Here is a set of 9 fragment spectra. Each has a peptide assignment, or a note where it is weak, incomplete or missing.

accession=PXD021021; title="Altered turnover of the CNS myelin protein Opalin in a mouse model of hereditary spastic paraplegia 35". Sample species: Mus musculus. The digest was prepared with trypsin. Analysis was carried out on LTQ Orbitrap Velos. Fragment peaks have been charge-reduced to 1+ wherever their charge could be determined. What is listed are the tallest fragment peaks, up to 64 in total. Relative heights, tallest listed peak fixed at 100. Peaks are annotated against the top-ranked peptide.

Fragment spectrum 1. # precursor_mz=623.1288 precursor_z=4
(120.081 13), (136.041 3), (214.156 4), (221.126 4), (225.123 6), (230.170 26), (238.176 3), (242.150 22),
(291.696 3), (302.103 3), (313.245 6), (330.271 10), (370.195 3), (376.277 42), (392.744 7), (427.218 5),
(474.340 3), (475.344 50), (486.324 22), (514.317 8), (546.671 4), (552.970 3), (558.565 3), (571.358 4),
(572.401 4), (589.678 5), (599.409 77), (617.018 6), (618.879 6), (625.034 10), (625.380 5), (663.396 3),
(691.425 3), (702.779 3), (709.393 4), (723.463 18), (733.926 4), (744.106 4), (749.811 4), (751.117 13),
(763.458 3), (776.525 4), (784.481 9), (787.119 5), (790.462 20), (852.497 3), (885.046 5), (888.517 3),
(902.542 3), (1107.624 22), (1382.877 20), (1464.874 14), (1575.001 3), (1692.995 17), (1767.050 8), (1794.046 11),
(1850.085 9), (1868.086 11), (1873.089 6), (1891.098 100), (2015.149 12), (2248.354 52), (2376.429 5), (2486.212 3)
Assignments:
mz,ion
376.277,y1 +K[TMT6plex]
475.344,y2 +V
238.176,y2^2+
723.463,y4 +TF
852.497,y5 +E
1107.624,y8 +PSA
1464.874,y9 +K[TMT6plex]
790.462,y10^2+ +D
1692.995,y11 +L
1794.046,y12 +T
1891.098,y13 +P
2248.354,y14 +K[TMT6plex]
2376.429,y15 +Q
242.150,b2 +IQ
599.409,b3 +K[TMT6plex]
1382.877,b8
546.671,b11^3+ +PSA
1767.050,b12 +E
589.678,b12^3+
1868.086,b13 +T
2015.149,b14 +F
888.517,y12-H2O^2+
1873.089,y13-H2O
225.123,b2-NH3
291.696,b3-NH3^2+
1850.085,b13-H2O
214.156,a2
618.879,precursor-NH3^4+
427.218,internal PTLD
486.324,internal QK[TMT6plex]
784.481,internal PTLDK[TMT6plex]
120.081,immonium F
230.170,whole tag
Candidate: IQK[TMT6plex]PTLDK[TMT6plex]PSAETFVK[TMT6plex]
Reliability: high
Monoisotopic mass: 2488.4873 Da
Species: Mus musculus
Precursor neutral mass: 2488.486 Da

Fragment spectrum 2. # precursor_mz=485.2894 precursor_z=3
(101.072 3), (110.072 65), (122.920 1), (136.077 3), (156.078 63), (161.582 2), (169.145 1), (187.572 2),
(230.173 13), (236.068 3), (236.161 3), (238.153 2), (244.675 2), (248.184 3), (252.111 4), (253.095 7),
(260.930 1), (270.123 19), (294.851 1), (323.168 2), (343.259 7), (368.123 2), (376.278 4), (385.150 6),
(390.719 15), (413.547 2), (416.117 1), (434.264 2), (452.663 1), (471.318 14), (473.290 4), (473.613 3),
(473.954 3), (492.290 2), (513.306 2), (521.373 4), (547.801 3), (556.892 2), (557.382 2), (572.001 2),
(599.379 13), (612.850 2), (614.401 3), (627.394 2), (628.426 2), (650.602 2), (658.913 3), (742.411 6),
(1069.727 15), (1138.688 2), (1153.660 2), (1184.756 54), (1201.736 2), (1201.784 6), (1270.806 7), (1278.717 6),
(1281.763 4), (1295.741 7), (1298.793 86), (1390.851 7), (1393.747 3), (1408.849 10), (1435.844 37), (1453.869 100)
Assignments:
mz,ion
156.078,y1 +H
270.123,y2 +N
385.150,y3 +N[Deamidated]
742.411,y4 +K[TMT6plex]
343.259,b1 +[TMT6plex]-I
471.318,b2 +Q
599.379,b3 +Q
1069.727,b5 +LK[TMT6plex]
1184.756,b6 +N[Deamidated]
1298.793,b7 +N
252.111,y2-H2O
253.095,y2-NH3
368.123,y3-NH3
547.801,y7-NH3^2+
1281.763,b7-NH3
1270.806,a7
1453.869,precursor
101.072,immonium Q
110.072,immonium H
230.173,whole tag
Candidate: [TMT6plex]-IQQLK[TMT6plex]N[Deamidated]NH
Reliability: high
Monoisotopic mass: 1452.8455 Da
Species: Mus musculus
Precursor neutral mass: 1452.846 Da

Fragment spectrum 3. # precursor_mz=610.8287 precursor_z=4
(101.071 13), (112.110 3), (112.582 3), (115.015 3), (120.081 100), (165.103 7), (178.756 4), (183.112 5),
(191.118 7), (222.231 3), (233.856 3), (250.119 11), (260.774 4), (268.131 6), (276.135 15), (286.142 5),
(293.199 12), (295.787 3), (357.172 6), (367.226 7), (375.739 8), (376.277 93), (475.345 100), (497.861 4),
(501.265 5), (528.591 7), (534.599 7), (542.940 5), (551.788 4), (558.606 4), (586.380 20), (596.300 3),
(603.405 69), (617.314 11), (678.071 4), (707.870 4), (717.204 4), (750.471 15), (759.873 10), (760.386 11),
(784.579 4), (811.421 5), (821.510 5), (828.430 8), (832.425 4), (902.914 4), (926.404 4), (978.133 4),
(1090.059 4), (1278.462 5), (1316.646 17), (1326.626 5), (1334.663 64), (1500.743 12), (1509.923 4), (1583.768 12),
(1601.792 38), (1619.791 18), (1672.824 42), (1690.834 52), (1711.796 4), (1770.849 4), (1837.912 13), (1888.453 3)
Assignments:
mz,ion
376.277,y1 +K[TMT6plex]
475.345,y2 +V
603.405,y3 +Q
750.471,y4 +F
375.739,y4^2+
821.510,y5 +A
501.265,b6^2+
551.788,b7^2+ +T
617.314,b8^2+ +M
1334.663,b9 +T
759.873,b11^2+ +PS
1619.791,b12 +T
1690.834,b13 +A
1837.912,b14 +F
586.380,y3-NH3
367.226,y4-NH3^2+
1316.646,b9-H2O
1500.743,b11-H2O
1601.792,b12-H2O
1672.824,b13-H2O
268.131,internal TPS-H2O
276.135,internal FQ
286.142,internal TPS
101.071,immonium Q
120.081,immonium F
Candidate: YVHK[TMT6plex]DETMTPSTAFQVK[TMT6plex]
Reliability: high
Monoisotopic mass: 2439.2874 Da
Species: Mus musculus
Precursor neutral mass: 2439.286 Da

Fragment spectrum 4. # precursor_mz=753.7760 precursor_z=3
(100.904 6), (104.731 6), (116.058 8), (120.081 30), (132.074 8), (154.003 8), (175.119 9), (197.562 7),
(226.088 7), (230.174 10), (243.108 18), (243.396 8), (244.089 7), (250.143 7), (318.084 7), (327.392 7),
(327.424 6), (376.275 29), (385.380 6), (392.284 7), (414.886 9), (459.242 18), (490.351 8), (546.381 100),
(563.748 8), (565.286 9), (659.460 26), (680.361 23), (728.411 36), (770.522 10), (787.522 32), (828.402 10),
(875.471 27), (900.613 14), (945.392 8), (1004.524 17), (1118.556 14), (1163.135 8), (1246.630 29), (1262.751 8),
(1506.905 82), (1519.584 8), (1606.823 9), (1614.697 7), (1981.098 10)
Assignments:
mz,ion
376.275,y1 +K[TMT6plex]
546.381,y3 +GL
659.460,y4 +I
787.522,y5 +Q
900.613,y6 +L
459.242,b2 +[TMT6plex]-NN[Deamidated]
728.411,b5 +GVL
875.471,b6 +F
1004.524,b7 +E
1118.556,b8 +N
1246.630,b9 +Q
243.108,internal NQ
120.081,immonium F
Candidate: [TMT6plex]-NN[Deamidated]GVLFENQLLQIGLK[TMT6plex]
Reliability: medium
Alternatives: [TMT6plex]-N[Deamidated]NGVLFENQLLQIGLK[TMT6plex] - very low
Species: Mus musculus
Precursor neutral mass: 2258.306 Da

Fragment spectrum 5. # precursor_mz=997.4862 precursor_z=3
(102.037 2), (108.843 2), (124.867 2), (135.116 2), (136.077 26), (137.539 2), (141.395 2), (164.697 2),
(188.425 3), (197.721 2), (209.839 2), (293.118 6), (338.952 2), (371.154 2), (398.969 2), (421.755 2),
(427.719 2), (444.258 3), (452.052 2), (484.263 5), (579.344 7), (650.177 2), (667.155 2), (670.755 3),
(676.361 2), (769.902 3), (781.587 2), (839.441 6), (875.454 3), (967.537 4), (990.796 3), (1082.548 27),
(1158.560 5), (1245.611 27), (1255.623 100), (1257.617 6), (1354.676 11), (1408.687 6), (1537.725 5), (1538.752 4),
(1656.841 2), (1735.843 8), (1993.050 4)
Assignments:
mz,ion
875.454,y7
1158.560,y10 +PN[Deamidated]A
1255.623,y11 +P
1354.676,y12 +V
579.344,b3 +[TMT6plex]-VYS
839.441,b5 +PY
967.537,b6 +Q
1082.548,b7 +D
1245.611,b8 +Y
1408.687,b9 +Y
1537.725,b10 +E
1735.843,b12 +VV
293.118,internal YE
136.077,immonium Y
Candidate: [TMT6plex]-VYSPYQDYYEVVPPN[Deamidated]AHEATYVR
Reliability: fairly high
Monoisotopic mass: 2989.4337 Da
Species: Mus musculus
Precursor neutral mass: 2989.437 Da

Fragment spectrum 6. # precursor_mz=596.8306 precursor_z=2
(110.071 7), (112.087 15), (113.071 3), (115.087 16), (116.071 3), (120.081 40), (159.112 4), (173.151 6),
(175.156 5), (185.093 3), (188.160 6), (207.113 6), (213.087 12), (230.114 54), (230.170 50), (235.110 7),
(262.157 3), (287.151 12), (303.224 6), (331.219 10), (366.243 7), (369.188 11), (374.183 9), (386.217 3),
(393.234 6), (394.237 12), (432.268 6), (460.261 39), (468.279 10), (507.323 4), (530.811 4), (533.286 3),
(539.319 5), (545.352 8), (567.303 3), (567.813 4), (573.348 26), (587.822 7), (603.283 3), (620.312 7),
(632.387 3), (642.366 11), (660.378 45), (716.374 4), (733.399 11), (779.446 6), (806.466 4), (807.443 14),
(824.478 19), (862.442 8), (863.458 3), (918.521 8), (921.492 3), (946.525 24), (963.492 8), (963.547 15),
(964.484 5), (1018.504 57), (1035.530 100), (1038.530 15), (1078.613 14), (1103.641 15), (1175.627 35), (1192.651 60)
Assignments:
mz,ion
230.114,y2 +PN
386.217,y3 +R
533.286,y4 +F
620.312,y5 +S
733.399,y6 +I
862.442,y7 +E
331.219,b1 +[TMT6plex]-T
460.261,b2 +E
573.348,b3 +I
660.378,b4 +S
807.443,b5 +F
963.547,b6 +R
530.811,b7^2+ +P
213.087,y2-NH3
369.188,y3-NH3
603.283,y5-NH3
716.374,y6-NH3
642.366,b4-H2O
946.525,b6-NH3
303.224,a1
432.268,a2
545.352,a3
779.446,a5
587.822,precursor-H2O^2+
1192.651,precursor
112.087,immonium R-NH3
120.081,immonium F
230.170,whole tag
Candidate: [TMT6plex]-TEISFRPN
Reliability: high
Monoisotopic mass: 1191.6451 Da
Species: Mus musculus
Precursor neutral mass: 1191.647 Da
Peptide ends: one end was not made by the enzyme

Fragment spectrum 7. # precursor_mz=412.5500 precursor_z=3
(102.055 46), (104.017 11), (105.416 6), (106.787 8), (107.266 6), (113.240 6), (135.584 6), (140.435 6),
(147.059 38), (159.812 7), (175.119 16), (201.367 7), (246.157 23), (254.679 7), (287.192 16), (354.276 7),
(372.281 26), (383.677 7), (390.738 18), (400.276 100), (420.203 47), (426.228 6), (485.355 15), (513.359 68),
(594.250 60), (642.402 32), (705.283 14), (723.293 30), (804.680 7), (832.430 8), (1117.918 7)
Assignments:
mz,ion
175.119,y1 +R
246.157,y2 +A
420.203,y3 +C[Propionamide]
594.250,y4 +C[Propionamide]
723.293,y5 +E
287.192,b1 +[TMT6plex]-G
400.276,b2 +L
513.359,b3 +L
642.402,b4 +E
705.283,y5-H2O
372.281,a2
102.055,immonium E
Candidate: [TMT6plex]-GLLEC[Propionamide]C[Propionamide]AR
Reliability: fairly high
Monoisotopic mass: 1234.6365 Da
Species: Mus musculus
Precursor neutral mass: 1234.628 Da

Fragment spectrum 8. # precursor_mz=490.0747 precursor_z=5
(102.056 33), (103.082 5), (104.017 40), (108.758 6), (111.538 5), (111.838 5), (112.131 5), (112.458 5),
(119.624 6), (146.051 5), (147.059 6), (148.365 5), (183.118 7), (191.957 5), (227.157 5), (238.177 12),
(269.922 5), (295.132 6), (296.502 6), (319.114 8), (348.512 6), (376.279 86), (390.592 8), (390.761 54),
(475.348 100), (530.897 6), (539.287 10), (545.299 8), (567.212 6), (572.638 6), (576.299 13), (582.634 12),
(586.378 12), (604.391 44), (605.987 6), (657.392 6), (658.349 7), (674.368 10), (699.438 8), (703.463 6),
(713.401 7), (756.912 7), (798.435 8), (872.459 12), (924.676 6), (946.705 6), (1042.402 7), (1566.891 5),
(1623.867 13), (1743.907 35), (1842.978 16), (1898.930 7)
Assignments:
mz,ion
376.279,y1 +K[TMT6plex]
475.348,y2 +V
238.177,y2^2+
604.391,y3 +E
703.463,y4 +V
319.114,b3 +C[Propionamide]GS
674.368,b10^2+
539.287,b14^3+
1743.907,b15 +Q
872.459,b15^2+
1842.978,b16 +V
586.378,y3-H2O
147.059,a1
102.056,immonium E
Candidate: C[Propionamide]GSLGNIHHK[TMT6plex]PGGGQVEVK[TMT6plex]
Reliability: fairly high
Monoisotopic mass: 2445.3316 Da
Species: Mus musculus
Precursor neutral mass: 2445.337 Da

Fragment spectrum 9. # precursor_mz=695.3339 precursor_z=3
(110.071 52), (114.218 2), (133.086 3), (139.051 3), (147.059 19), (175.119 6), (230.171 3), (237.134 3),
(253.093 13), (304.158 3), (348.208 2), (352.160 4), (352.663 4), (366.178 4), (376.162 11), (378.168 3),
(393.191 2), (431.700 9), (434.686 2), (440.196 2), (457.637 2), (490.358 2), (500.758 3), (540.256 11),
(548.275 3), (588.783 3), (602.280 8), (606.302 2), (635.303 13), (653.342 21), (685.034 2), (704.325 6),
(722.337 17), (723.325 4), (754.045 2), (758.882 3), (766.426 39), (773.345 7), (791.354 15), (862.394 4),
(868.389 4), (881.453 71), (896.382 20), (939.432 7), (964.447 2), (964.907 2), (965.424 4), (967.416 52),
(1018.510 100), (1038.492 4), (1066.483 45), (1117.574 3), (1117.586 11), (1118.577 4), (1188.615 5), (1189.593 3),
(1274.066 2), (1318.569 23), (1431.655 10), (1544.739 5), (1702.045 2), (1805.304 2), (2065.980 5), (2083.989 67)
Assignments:
mz,ion
175.119,y1 +R
393.191,y2 +W[Dioxidation]
540.256,y3 +F
653.342,y4 +I
766.426,y5 +L
881.453,y6 +D
1018.510,y7 +H
1117.574,y8 +V
1188.615,y9 +A
548.275,b3 +[TMT6plex]-SC[Propionamide]G
635.303,b4 +S
722.337,b5 +S
896.382,b6 +C[Propionamide]
967.416,b7 +A
1066.483,b8 +V
602.280,b9^2+ +H
1318.569,b10 +D
1431.655,b11 +L
1544.739,b12 +I
376.162,y2-NH3
500.758,y7-H2O^2+
704.325,b5-H2O
868.389,a6
1038.492,a8
2083.989,precursor
237.134,internal VH
253.093,internal HD
352.160,internal VHD
366.178,internal HDL
110.071,immonium H
230.171,whole tag
1118.577,y8 M+1
Candidate: [TMT6plex]-SC[Propionamide]GSSC[Propionamide]AVHDLIFW[Dioxidation]R
Reliability: fairly high
Monoisotopic mass: 2082.9818 Da
Species: Mus musculus
Precursor neutral mass: 2082.980 Da